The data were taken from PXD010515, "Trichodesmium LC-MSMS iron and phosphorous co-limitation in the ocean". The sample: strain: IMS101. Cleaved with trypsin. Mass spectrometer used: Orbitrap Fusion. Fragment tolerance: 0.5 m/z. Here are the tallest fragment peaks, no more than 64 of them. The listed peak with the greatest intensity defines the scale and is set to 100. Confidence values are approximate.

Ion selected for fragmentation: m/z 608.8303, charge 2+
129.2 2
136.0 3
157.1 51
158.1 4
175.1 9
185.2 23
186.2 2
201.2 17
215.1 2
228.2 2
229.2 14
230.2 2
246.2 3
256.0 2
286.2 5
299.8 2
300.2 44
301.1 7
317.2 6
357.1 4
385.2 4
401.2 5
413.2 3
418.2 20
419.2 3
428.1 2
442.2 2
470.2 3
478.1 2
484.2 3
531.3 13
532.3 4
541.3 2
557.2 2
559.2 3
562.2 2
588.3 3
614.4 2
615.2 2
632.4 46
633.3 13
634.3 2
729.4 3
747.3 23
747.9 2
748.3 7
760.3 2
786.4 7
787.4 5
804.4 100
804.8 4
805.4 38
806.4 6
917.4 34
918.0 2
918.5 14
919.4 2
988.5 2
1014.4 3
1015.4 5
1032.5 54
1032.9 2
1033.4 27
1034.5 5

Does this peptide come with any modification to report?
No modification to report.

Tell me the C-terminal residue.
Arginine (R)

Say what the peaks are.
175.1 y_1, 246.2 y_2, 317.2 y_3, 418.2 y_4, 531.3 y_5, 632.4 y_6, 747.3 y_7, 804.4 y_8, 917.4 y_9, 1032.5 y_10, 185.2 b_2, 300.2 b_3, 413.2 b_4, 470.2 b_5, 228.2 y_2-H2O, 229.2 y_2-NH3, 401.2 y_4-NH3, 615.2 y_6-NH3, 729.4 y_7-H2O, 786.4 y_8-H2O, 1015.4 y_10-NH3, 157.1 a_2, 385.2 a_4, 442.2 a_5, 419.2 y_4 iso1, 532.3 y_5 iso1, 633.3 y_6 iso1

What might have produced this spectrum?
ALDLGDTITAAR
Confidence: 0.99

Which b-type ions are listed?
b2, b3, b4 and b5.

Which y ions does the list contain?
y1, y2, y3, y4, y5, y6, y7, y8, y9 and y10.

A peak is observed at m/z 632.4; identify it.
m/z 632.4, ion y_6, the last 6 residues (TITAAR), charge 1+.

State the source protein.
peptidylprolyl isomerase (Tery_2704, Q111D1), residues 174 to 185.